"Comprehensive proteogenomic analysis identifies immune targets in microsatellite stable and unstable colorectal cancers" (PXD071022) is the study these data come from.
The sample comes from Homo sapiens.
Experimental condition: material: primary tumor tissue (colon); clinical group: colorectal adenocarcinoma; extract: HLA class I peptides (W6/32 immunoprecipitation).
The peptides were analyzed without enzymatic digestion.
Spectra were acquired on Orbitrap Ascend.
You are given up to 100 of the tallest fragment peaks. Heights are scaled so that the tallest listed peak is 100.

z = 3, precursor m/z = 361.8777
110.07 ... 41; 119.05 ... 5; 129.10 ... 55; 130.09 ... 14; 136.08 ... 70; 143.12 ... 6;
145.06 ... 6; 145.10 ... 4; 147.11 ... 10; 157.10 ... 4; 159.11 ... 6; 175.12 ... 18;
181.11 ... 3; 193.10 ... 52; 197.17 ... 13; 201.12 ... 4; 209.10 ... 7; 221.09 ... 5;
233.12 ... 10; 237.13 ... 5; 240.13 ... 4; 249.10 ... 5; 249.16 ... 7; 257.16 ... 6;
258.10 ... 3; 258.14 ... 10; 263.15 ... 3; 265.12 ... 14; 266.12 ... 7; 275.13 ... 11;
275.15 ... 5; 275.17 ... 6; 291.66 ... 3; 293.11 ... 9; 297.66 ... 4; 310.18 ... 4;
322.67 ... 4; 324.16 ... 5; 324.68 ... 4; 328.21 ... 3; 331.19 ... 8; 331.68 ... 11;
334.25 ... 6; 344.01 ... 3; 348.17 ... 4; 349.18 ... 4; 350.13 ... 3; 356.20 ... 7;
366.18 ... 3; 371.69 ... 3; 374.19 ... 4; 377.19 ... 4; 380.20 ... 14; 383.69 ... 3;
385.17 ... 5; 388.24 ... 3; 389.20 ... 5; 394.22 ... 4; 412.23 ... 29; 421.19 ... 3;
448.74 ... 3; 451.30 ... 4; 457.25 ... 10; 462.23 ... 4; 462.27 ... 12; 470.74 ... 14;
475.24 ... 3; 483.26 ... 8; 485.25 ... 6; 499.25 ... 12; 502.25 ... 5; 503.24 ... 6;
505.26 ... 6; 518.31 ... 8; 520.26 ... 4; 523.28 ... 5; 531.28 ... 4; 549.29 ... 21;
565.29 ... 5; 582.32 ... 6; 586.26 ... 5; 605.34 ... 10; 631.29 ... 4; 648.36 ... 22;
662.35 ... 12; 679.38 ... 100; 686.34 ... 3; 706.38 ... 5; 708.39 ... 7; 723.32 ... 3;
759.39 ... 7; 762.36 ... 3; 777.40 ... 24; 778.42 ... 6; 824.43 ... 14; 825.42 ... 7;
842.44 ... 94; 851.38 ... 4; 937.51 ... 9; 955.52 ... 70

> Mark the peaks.
imm(H) = 110.07, imm(Y) = 136.08, y(1) = 175.12, y(4)²⁺ = 263.15, y(5)²⁺ = 291.66, y(6)-NH3²⁺ = 331.68, parent-NH3³⁺ = 356.20, y(3) = 388.24, internal PGHGR = 505.26, y(5)-NH3 = 565.29, y(5) = 582.32, y(6)-NH3 = 662.35, y(6) = 679.38, y(7)-NH3 = 825.42, y(7) = 842.44, y(8) = 955.52

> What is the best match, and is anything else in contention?
1. KIYPGHGRR (0.99)
Probably co-isolated: SGYEVHHQK/3 at m/z 362.18, with b(2) = 145.06, y(1) = 147.11, y(2) = 275.17, y(3) = 412.23, y(4) = 549.29, y(5) = 648.36, y(6) = 777.40